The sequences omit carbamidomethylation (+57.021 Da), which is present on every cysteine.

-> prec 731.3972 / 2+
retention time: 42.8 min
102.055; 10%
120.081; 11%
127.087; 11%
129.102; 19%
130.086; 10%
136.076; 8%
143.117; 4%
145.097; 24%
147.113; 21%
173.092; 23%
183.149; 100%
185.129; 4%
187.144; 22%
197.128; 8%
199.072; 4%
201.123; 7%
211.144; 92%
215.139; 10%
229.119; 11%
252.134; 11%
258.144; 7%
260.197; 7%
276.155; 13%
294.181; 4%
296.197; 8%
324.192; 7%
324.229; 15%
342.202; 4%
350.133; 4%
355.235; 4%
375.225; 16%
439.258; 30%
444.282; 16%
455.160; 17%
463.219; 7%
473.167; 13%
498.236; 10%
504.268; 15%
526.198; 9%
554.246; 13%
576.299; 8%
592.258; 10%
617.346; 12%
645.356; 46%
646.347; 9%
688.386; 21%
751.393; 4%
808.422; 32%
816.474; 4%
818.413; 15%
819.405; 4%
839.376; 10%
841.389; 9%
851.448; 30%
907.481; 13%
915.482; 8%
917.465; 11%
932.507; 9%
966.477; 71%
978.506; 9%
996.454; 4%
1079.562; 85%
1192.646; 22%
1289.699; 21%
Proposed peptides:
1. ATPLLDYALEVEK (99%)
Mods: none | Precursor error: +2.5 ppm | Cleavages seen: 11 of 12 | Source protein: ATP-citrate synthase (ACLY, P53396) | Measured neutral mass: 1460.780 Da | Order not fixed by the main ion series: A1-T2
Peak annotations:
m/z 147.11: y1
m/z 276.16: y2
m/z 375.23: y3
m/z 504.27: y4
m/z 617.35: y5
m/z 688.39: y6
m/z 851.45: y7
m/z 966.48: y8
m/z 1079.56: y9
m/z 1192.65: y10
m/z 1289.70: y11
m/z 645.36: y11^2
m/z 173.09: b2
m/z 129.10: y1-18
m/z 130.09: y1-17
m/z 258.14: y2-18
m/z 252.13: b3-18
m/z 145.10: a2
m/z 183.15: int. PL-28
m/z 185.13: int. AL
m/z 201.12: int. LD-28
m/z 211.14: int. PL
m/z 229.12: int. LD
m/z 324.23: int. PLL
m/z 342.20: int. LLD
m/z 350.13: int. DYA
m/z 439.26: int. PLLD
m/z 463.22: int. LDYA
m/z 102.06: immonium E
m/z 136.08: immonium Y

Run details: The sample was prepared from Homo sapiens. Fragmentation | HCD.